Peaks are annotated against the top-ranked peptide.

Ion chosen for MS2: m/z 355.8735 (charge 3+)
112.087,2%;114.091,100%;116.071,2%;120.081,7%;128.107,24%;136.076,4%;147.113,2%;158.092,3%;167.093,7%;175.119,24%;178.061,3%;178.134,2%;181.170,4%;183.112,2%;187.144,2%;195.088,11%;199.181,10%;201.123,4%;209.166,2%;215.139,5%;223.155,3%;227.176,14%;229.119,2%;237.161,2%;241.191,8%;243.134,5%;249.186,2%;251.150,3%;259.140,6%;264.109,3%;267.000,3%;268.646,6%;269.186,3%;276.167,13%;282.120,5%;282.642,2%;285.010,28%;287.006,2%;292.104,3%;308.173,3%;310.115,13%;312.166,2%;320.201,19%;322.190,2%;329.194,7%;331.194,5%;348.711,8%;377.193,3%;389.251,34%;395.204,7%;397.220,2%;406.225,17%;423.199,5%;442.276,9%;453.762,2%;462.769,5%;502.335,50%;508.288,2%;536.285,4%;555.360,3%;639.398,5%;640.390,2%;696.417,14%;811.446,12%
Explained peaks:
- 112.087: immonium R-NH3
- 114.091: a1
- 158.092: y1-NH3
- 167.093: GH-CO internal
- 175.119: y1
- 187.144: LT-CO internal
- 195.088: GH internal
- 201.123: LD-CO internal
- 215.139: LT internal
- 223.155: HL-CO internal
- 227.176: a2
- 229.119: LD internal
- 237.161: b2-H2O
- 251.150: HL internal
- 259.140: y2-NH3
- 276.167: y2
- 282.642: b5 2+
- 308.173: GHL internal
- 310.115: DGH internal
- 320.201: y5 2+
- 348.711: y6 2+
- 389.251: y3
- 397.220: y7-H2O 2+
- 406.225: y7 2+
- 423.199: LDGH internal
- 453.762: y8-H2O 2+
- 462.769: y8 2+
- 502.335: y4
- 639.398: y5
- 696.417: y6
- 811.446: y7
Best match: (+42.01)-VLDGHLLTR (90%)
Mods: acetylation on the N-terminus | Chemical formula: C47H80N14O14 | Theoretical neutral mass: 1064.5978 Da | Share of listed intensity explained: 69% | Neutral mass: 1064.599 Da | Stretches of unproven order: none

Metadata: Organism(s): Bombyx mori. Recorded for this sample: material: whole animal; time: egg, freshly laid (white); stage: egg. Digest: trypsin. The fragmentation method was HCD, and the measurements were made on Orbitrap Exploris 480.